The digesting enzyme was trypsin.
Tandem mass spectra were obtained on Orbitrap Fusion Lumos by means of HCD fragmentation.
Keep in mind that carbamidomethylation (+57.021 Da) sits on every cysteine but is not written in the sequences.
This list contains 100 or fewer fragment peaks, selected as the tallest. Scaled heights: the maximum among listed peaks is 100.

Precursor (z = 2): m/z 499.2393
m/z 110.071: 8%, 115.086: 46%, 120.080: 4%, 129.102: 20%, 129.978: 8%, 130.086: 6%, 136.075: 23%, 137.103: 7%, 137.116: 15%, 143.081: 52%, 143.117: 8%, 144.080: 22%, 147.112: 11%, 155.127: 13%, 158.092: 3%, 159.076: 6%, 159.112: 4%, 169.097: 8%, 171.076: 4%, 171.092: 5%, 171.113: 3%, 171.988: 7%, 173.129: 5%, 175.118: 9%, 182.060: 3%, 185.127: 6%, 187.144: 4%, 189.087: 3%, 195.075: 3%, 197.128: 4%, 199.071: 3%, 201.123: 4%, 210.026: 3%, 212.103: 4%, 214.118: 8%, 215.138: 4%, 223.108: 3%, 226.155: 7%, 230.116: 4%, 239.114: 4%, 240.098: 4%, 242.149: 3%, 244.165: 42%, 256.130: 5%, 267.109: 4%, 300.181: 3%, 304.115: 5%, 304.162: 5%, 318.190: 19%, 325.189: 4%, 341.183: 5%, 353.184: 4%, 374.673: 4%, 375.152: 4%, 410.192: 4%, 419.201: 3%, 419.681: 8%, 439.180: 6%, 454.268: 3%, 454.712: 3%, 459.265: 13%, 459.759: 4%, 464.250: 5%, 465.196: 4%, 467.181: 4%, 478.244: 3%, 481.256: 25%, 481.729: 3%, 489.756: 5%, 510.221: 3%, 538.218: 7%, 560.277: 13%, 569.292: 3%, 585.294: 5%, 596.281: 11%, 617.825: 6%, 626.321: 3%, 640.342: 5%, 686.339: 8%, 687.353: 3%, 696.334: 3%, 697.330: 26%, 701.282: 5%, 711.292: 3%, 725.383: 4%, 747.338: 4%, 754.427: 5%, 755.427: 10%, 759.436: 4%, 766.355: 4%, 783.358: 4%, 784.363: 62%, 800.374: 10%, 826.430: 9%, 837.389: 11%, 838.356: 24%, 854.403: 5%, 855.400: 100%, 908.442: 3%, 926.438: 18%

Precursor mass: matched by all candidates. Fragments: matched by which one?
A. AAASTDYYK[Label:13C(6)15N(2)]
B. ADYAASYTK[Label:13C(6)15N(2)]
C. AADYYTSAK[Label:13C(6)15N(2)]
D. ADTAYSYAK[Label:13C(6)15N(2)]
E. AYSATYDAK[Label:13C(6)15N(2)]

A, peptide AAASTDYYK[Label:13C(6)15N(2)].

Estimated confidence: very high
Ions assigned: 855.400 [y7], 784.363 [y6], 143.081 [b2], 115.086 [a2], 697.330 [y5], 481.256 [y3], 136.075 [Y immonium], 318.190 [y2], 926.438 [y8], 137.116 [y1-H2O], 155.127 [y1], 837.389 [y7-H2O], 596.281 [y4], 214.118 [b3], 159.076 [int AS], 304.115 [int STD], 766.355 [y6-H2O], 375.152 [int ASTD], 467.181 [int STDY], 212.103 [int AAS-H2O], 171.076 [int ST-H2O], 230.116 [int AAS], 419.201 [y7-H2O++], 454.712 [y8-H2O++], 189.087 [int ST], 300.181 [y2-H2O]